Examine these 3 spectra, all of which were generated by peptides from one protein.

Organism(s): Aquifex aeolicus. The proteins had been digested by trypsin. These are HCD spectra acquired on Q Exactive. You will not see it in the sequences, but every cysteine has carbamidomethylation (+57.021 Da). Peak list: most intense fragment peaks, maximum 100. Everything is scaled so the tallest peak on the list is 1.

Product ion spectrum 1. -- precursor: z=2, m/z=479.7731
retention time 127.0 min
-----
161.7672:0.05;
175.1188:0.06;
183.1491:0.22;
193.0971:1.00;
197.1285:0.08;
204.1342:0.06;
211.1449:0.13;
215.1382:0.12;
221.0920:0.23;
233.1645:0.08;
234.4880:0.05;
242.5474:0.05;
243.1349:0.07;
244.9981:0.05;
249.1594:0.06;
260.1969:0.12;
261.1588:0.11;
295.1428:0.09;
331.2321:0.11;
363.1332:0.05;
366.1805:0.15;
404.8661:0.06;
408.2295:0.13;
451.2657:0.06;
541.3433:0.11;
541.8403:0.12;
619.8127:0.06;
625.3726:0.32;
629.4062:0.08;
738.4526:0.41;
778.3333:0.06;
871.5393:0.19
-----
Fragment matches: 260.1969: y2 +IK, 331.2321: y3 +A, 625.3726: y5 +FF, 738.4526: y6 +L, 451.2657: y7^2+ +Y, 221.0920: b2 +GY, 193.0971: a2, 233.1645: int LF-CO, 261.1588: int LF, 295.1428: int FF, 366.1805: int FFA, 408.2295: int LFF
Possible identities: {"GYLFFAIK": 0.99}

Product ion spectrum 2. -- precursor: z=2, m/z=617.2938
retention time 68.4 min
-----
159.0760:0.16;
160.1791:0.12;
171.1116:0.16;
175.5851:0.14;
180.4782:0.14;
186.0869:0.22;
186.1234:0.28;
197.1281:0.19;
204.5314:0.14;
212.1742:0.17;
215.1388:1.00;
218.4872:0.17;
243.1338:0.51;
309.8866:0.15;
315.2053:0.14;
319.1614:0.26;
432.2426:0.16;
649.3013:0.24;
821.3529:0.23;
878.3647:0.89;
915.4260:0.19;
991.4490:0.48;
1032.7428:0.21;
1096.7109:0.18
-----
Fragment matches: 319.1614: y3 +GKD, 432.2426: y4 +I, 649.3013: y6 +GC, 821.3529: y8 +GD, 878.3647: y9 +G, 991.4490: y10 +L, 243.1338: b2 +EI, 915.4260: b9, 215.1388: a2, 171.1116: int LG, 186.1234: int GK
Possible identities: {"EILGGDGCIGKD": 0.99}

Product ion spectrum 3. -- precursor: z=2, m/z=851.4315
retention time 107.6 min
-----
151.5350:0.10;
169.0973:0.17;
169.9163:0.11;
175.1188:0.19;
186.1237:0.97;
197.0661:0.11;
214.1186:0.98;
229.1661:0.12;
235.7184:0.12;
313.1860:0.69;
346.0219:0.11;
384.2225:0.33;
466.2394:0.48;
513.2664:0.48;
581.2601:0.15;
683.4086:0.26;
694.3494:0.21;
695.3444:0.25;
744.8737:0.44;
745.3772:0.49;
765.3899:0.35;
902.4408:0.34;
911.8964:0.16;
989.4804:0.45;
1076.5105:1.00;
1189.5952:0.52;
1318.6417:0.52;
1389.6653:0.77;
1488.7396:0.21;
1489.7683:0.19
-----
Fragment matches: 175.1188: y1 +R, 466.2394: y3 +QY, 581.2601: y4 +D, 694.3494: y5 +L, 765.3899: y6 +A, 902.4408: y7 +H, 989.4804: y8 +S, 1076.5105: y9 +S, 1189.5952: y10 +I, 1318.6417: y11 +E, 1389.6653: y12 +A, 695.3444: y12^2+, 1488.7396: y13 +V, 744.8737: y13^2+, 214.1186: b2 +NV, 313.1860: b3 +V, 384.2225: b4 +A, 513.2664: b5 +E, 186.1237: a2, 745.3772: y13^2+ isotope
Possible identities: {"NVVAEISSHALDQYR": 0.99}

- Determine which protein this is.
  UDP-N-acetylmuramoyl-L-alanyl-D-glutamate--2,6-diaminopimelate ligase (murE, O67631).

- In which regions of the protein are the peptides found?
  GYLFFAIK (36-43), NVVAEISSHALDQYR (171-185), EILGGDGCIGKD (471-482).

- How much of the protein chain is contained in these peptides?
  The covered part amounts to 35 of 482 residues (7%).